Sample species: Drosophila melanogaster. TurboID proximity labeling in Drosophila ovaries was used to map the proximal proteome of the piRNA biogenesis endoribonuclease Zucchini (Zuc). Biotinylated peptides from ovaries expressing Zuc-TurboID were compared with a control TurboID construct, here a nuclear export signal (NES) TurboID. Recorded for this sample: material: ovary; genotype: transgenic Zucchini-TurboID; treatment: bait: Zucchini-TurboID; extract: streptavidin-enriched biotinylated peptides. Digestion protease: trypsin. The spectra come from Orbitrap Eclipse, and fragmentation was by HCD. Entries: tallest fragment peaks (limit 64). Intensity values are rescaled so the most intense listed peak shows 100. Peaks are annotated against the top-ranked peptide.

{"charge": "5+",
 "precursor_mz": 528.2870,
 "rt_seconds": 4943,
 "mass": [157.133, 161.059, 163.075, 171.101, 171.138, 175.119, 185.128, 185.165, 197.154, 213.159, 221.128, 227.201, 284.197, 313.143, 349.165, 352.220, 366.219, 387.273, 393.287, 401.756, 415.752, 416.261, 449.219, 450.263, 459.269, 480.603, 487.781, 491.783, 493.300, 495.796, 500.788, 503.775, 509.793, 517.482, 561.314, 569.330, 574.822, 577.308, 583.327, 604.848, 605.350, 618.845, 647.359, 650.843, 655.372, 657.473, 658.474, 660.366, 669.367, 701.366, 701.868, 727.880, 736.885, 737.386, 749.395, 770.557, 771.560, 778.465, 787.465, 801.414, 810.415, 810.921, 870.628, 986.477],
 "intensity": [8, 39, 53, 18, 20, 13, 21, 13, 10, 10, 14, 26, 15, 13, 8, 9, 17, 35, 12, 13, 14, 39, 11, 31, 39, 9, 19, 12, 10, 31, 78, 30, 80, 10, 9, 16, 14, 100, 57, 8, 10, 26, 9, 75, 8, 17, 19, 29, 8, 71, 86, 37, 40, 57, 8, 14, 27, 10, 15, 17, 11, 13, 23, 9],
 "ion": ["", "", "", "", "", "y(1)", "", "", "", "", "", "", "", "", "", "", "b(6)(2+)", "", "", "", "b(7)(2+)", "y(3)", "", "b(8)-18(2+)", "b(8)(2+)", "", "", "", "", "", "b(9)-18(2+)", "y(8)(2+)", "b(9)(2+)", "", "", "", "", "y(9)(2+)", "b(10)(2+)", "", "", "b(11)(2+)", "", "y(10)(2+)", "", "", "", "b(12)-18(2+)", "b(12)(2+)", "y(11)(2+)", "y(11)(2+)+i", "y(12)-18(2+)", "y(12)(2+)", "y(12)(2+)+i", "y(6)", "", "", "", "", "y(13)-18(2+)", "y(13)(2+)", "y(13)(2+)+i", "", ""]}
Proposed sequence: RRTVAFVSTFATFFTRAFDQIR (99%)
Formula: C122H185N35O31; Explained intensity: 60%; Protein: transketolase (Tkt, Q9VHN7); Position in protein: 384-405; Species: Drosophila melanogaster; Neutral mass: 2636.399 Da; Order not shown by the fragments: R1-F6, T15-R16, A17-D19, Q20-I21